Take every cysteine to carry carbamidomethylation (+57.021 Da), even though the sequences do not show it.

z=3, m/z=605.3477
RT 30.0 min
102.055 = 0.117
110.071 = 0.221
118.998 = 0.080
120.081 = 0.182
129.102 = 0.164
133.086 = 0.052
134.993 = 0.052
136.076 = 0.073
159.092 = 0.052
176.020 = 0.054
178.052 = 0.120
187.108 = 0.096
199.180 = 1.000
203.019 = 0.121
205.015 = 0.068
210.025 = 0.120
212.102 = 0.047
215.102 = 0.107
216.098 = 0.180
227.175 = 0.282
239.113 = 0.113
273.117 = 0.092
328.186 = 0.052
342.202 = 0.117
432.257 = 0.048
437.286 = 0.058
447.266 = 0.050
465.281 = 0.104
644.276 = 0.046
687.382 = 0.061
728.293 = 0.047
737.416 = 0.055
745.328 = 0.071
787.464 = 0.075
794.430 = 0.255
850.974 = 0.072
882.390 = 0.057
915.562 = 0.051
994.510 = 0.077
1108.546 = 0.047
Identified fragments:
ion	m/z
y3	432.257
y6	787.464
y7	915.562
y11^2	687.382
y13^2	794.430
y14^2	850.974
b2	227.175
b3	342.202
y1-H2O	129.102
a2	199.180
int. DV-CO	187.108
int. DV	215.102
int. LDV	328.186
immonium E	102.055
Suggested sequence: LLDVLDTEKELLREK
Estimated confidence: 99%
Close rivals: none in contention
Mods: none; Elemental formula: C80H140N20O27; Calculated monoisotopic mass: 1813.0197 Da; Share of listed intensity explained: 53%; Cleavages seen: 7 of 14; From protein: Coiled-coil domain-containing protein 91 (Ccdc91, Q9D8L5); Protein's organism: Mus musculus

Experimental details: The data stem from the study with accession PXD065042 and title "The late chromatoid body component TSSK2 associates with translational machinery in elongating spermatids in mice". The sample was taken from Mus musculus. Recorded for this sample: strain: C57BL/6; material: testis lysate; treatment: anti-TSSK2 immunoprecipitation; extract: co-immunoprecipitation on Protein G beads. enzyme=trypsin. The measurements used Q Exactive HF as the mass spectrometer and HCD for fragmentation.